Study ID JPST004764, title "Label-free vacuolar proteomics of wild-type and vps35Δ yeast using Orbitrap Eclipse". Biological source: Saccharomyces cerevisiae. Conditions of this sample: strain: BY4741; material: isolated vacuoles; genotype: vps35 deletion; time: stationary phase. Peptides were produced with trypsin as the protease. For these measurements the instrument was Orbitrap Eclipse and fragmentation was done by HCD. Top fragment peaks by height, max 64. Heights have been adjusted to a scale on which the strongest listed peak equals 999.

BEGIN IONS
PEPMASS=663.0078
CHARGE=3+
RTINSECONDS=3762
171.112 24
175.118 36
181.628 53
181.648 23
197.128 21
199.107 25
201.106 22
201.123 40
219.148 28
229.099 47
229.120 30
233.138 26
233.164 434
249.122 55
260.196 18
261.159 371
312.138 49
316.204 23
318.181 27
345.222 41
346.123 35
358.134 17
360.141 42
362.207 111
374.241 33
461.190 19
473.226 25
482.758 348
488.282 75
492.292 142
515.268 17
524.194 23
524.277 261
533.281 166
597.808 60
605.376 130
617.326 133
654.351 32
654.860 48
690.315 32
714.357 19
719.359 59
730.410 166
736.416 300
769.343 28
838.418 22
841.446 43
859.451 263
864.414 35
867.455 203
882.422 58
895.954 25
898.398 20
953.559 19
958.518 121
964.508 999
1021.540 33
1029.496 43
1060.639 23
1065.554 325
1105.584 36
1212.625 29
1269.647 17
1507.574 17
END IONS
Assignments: y2 (260.196), y4 (488.282), y5 (617.326), y6 (730.410), y7 (859.451), y8 (958.518), y9 (1105.584), b2 (261.159), b3 (374.241), b6 (719.359), b7 (882.422), b8 (1029.496), y7-H2O (841.446), b7-H2O (864.414), a2 (233.164), internal-SEE (346.123), internal-ENN (358.134)
Assignment: FILSEEYFVELENNLK 99%
Modifications: none
Chemical formula: C93H139N19O29
Calculated monoisotopic mass: 1985.9986 Da
Precursor mass error: +1.5 ppm
Bonds covered: 10 of 15
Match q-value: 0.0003
Taxon: Saccharomyces cerevisiae
Residues whose order the peaks leave open: F1-I2, S4-E6, L15-K16